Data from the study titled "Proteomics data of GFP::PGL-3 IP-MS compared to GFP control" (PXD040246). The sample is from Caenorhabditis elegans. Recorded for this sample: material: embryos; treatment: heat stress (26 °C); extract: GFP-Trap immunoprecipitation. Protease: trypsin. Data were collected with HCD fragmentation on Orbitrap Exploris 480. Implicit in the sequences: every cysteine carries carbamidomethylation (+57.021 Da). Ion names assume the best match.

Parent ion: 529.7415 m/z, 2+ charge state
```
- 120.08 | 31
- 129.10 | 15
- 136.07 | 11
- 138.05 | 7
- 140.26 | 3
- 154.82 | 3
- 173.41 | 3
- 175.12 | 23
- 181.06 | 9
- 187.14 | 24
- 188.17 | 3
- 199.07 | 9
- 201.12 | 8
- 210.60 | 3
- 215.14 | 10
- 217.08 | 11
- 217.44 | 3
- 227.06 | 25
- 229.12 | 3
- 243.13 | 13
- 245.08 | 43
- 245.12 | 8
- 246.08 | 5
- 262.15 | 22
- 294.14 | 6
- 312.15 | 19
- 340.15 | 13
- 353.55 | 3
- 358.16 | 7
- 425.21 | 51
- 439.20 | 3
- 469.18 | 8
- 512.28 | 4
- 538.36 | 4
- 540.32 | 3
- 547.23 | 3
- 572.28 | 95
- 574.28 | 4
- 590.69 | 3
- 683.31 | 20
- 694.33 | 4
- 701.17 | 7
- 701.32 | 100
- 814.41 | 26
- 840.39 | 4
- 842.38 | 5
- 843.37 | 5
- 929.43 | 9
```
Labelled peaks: 120.08 immonium F, 136.07 immonium Y, 175.12 y1, 201.12 internal DI-CO, 215.14 internal IE-CO, 217.08 a2, 227.06 b2-H2O, 229.12 internal DI, 243.13 internal IE, 245.08 b2, 245.12 y2-NH3, 262.15 y2, 340.15 b3-H2O, 358.16 b3, 425.21 y3, 572.28 y4, 683.31 y5-H2O, 701.32 y5, 814.41 y6, 929.43 y7
Match: EDIEFYSR
Est. probability: 99%
Close rivals: none
Mods: none
Calculated monoisotopic mass: 1057.4716 Da
Bond coverage: 7 of 7
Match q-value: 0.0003
Protein match: T-complex protein 1 subunit delta (cct-4, P47208)
Protein's organism: Caenorhabditis elegans